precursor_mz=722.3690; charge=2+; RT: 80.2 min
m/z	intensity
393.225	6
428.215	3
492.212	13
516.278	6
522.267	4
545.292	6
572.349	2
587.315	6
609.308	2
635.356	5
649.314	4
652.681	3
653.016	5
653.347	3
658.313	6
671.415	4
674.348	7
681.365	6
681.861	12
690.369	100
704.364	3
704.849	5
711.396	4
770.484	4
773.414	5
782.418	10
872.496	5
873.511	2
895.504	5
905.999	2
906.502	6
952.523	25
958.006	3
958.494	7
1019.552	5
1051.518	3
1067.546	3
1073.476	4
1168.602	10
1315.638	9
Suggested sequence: KM[Oxidation]TDGLFLEAFR, confident, 99%
PTMs: oxidation on M2 | Chemical formula: C65H102N16O19S | Share of listed intensity explained: 64% | Bond coverage: 9 of 11 | Specificity: one end was not made by the enzyme | Order not shown by the fragments: A10-R12
Fragment ions:
| m/z | ion |
|---|---|
| 393.225 | y3 +AFR |
| 522.267 | y4 +E |
| 635.356 | y5 +L |
| 782.418 | y6 +F |
| 895.504 | y7 +L |
| 952.523 | y8 +G |
| 1067.546 | y9 +D |
| 1168.602 | y10 +T |
| 1315.638 | y11 +M[Oxidation] |
| 658.313 | y11++ |
| 492.212 | b4 |
| 1051.518 | b9 |
| 649.314 | y11-H2O++ |
| 428.215 | b4-CH4SO |
| 690.369 | precursor-CH4SO++ |

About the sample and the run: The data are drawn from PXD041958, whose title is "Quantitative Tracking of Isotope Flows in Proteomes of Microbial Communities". The digest was prepared with trypsin. The instrument was LTQ Orbitrap Velos, and the fragmentation method was CID.